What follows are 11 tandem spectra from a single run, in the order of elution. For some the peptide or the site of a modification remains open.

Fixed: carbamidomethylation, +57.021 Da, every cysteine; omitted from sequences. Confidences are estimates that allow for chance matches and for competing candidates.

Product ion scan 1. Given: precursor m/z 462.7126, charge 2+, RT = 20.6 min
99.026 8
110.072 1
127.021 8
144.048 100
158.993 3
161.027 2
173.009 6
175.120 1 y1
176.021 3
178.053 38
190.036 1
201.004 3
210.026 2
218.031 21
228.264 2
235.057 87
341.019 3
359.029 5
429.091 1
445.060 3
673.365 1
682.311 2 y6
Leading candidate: NQSSFADR
Reliability: very low, 35%
Alternative assignments: other - moderate, 65%
Neutral mass: 923.411 Da

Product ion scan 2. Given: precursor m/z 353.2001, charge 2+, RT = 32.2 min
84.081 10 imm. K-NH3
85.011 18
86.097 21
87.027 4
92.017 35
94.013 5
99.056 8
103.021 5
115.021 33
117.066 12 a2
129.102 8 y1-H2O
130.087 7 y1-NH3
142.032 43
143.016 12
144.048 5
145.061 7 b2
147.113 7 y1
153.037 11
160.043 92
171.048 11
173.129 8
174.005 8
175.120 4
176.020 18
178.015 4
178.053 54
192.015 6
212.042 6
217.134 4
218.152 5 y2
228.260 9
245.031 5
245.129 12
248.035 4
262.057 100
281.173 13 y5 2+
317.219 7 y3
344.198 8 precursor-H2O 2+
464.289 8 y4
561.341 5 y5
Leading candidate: GSPFVAK
Reliability: high, 90%
Elemental formula: C33H52N8O9; Explained intensity: 15%; Neutral mass: 704.386 Da

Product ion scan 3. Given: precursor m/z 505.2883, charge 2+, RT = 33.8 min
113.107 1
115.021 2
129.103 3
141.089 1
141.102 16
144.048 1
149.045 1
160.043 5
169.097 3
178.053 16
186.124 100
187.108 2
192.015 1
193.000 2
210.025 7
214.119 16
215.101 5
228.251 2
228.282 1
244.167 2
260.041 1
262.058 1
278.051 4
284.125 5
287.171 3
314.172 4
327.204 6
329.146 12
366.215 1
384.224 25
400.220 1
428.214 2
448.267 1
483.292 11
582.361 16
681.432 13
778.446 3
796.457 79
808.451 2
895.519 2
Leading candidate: none found
Neutral mass: 1008.562 Da

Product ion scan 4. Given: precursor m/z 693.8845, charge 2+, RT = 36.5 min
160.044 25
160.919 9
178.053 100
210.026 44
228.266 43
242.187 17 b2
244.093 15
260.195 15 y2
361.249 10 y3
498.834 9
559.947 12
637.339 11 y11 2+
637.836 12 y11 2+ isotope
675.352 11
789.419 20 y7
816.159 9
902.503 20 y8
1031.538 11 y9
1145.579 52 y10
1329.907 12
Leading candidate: LKNELNADQTIK
Reliability: very high, 99%
Elemental formula: C59H103N17O21; Explained intensity: 37%; Neutral mass: 1385.754 Da

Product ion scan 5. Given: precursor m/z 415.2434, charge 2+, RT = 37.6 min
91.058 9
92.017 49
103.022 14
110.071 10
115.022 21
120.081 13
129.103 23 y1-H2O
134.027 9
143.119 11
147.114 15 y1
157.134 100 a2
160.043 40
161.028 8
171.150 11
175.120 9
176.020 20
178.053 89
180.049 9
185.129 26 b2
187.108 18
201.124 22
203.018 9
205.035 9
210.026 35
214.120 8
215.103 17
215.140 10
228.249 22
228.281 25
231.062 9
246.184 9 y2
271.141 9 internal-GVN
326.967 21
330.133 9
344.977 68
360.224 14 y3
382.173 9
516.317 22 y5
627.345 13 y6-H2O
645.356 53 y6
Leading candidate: ALEGVNVK
Reliability: moderate, 80%
Alternative assignments: other - very low, 20%
Neutral mass: 828.472 Da

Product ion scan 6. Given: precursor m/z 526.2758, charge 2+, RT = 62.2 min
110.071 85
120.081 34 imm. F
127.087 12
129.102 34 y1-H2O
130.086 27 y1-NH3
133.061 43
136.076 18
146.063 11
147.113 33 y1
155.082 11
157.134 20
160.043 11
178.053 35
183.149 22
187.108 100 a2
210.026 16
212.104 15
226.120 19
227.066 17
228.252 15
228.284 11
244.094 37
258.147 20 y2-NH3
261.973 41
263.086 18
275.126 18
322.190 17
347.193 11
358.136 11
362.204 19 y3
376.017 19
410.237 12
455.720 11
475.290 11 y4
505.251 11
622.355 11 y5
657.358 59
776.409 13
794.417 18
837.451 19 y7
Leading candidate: DVNTFLSQK
Reliability: high, 90%
Elemental formula: C46H74N12O16; Explained intensity: 32%; Neutral mass: 1050.537 Da

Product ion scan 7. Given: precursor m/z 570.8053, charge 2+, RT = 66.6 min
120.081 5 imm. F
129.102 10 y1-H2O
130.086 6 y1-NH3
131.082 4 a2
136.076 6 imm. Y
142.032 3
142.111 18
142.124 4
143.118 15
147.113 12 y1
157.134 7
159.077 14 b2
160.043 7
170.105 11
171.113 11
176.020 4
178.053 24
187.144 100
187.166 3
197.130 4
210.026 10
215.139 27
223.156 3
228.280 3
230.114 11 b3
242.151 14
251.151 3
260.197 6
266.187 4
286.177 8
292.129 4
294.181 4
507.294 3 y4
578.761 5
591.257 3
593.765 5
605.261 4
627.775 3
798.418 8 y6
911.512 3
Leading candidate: TGAIYQFNVK
Reliability: high, 85%
Alternative assignments: other - very low, 15%
Elemental formula: C53H81N13O15; Explained intensity: 20%; Neutral mass: 1139.596 Da

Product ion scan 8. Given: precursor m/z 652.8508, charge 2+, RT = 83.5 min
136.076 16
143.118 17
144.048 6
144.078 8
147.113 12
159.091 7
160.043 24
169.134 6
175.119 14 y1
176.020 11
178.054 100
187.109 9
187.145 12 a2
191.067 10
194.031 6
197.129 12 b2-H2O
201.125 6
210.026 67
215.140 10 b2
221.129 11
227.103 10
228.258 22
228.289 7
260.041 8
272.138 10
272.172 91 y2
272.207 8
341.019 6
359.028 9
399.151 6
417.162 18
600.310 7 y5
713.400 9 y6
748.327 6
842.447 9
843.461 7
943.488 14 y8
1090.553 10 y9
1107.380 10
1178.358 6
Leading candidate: LTFTELNVDPR
Reliability: high, 90%
Elemental formula: C58H93N15O19; Explained intensity: 28%; Source protein: Vigilin-like (LOC112459787, A0A6J1QC73); Position in protein: 288-298; Neutral mass: 1303.687 Da

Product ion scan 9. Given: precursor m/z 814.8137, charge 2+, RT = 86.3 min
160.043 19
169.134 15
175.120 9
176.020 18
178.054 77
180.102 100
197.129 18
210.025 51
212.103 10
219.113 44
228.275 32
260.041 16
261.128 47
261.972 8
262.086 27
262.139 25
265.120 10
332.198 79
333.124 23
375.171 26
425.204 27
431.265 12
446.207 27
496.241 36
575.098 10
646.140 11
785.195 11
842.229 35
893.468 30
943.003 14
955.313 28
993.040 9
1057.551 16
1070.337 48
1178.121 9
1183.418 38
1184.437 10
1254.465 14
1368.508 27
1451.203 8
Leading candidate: unknown
Neutral mass: 1627.613 Da

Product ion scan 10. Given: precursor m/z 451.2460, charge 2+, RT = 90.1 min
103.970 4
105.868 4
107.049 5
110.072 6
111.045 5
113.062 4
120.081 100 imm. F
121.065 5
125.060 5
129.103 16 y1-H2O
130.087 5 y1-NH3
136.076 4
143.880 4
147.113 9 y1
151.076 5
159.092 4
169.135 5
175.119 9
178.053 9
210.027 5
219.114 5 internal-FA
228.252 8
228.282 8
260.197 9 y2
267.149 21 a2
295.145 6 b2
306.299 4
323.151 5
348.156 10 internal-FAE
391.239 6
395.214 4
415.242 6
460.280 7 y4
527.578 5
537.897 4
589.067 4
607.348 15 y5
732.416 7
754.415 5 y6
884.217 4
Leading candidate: FFFAELK
Reliability: high, 90%
Elemental formula: C47H64N8O10; Explained intensity: 58%; Neutral mass: 900.477 Da

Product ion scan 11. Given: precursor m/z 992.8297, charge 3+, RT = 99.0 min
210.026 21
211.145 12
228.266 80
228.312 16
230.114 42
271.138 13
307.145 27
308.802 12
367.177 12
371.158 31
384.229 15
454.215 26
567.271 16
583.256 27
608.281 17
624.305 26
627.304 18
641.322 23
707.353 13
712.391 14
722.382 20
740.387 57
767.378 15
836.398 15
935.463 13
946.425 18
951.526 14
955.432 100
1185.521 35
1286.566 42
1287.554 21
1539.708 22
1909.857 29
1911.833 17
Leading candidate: no confident match
Neutral mass: 2975.467 Da

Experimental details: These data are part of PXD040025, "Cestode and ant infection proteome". Origin (species): Temnothorax nylanderi. The study asks how the cestode Anomotaenia brevis changes its ant intermediate host Temnothorax nylanderi, which lives longer and changes behaviour and colour when infected. Haemolymph proteomes of infected ants and uninfected ants were compared to find parasite-secreted proteins and shifts in host proteins. Digestion: trypsin. For these measurements the instrument was Q Exactive HF and fragmentation was done by HCD.